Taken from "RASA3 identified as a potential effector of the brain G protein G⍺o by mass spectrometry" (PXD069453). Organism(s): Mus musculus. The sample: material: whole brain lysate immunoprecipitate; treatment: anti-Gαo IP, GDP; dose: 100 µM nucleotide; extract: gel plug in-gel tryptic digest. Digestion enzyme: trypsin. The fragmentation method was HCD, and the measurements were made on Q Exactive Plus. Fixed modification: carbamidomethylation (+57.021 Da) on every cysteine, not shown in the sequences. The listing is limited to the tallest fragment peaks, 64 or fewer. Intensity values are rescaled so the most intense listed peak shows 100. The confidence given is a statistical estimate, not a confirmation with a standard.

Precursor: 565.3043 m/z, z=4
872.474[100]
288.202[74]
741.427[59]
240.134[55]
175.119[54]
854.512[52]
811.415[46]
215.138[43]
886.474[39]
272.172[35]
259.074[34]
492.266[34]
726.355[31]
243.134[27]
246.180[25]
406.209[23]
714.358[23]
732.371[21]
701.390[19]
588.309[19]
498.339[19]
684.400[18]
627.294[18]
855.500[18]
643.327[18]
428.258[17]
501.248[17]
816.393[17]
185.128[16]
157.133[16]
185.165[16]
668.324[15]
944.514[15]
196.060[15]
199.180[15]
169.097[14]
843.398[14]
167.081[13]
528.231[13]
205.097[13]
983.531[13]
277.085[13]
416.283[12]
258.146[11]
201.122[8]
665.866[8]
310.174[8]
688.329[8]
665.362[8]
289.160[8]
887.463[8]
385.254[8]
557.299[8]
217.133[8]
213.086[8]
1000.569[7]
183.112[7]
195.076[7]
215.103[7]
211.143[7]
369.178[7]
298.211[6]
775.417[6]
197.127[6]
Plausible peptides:
- IEKEGMQLISEKPETEAVVK: almost certain, 99%
PTMs: none; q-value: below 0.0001; Taxon: Mus musculus; Order not fixed by the main ion series: I1-E2, K3-G5, I9-E11, E14-E16, A17-V18, V19-K20
Fragment matches:
872.474[100] = y8
288.202[74] = ?
741.427[59] = ?
240.134[55] = ?
175.119[54] = ?
854.512[52] = ?
811.415[46] = ?
215.138[43] = a2
886.474[39] = ?
272.172[35] = ?
259.074[34] = ?
492.266[34] = y9-NH3²⁺
726.355[31] = ?
243.134[27] = b2
246.180[25] = y2
406.209[23] = ?
714.358[23] = ?
732.371[21] = ?
701.390[19] = ?
588.309[19] = ?
498.339[19] = ?
684.400[18] = ?
627.294[18] = internal PETEAV
855.500[18] = ?
643.327[18] = ?
428.258[17] = ?
501.248[17] = ?
816.393[17] = b7
185.128[16] = ?
157.133[16] = ?
185.165[16] = ?
668.324[15] = ?
944.514[15] = ?
196.060[15] = ?
199.180[15] = ?
169.097[14] = ?
843.398[14] = ?
167.081[13] = ?
528.231[13] = internal PETEA
205.097[13] = ?
983.531[13] = y9-NH3
277.085[13] = ?
416.283[12] = y4
258.146[11] = ?
201.122[8] = ?
665.866[8] = y12²⁺+i
310.174[8] = ?
688.329[8] = b6
665.362[8] = y12²⁺
289.160[8] = ?
887.463[8] = ?
385.254[8] = ?
557.299[8] = b5
217.133[8] = ?
213.086[8] = ?
1000.569[7] = y9
183.112[7] = ?
195.076[7] = ?
215.103[7] = ?
211.143[7] = ?
369.178[7] = ?
298.211[6] = ?
775.417[6] = y7
197.127[6] = ?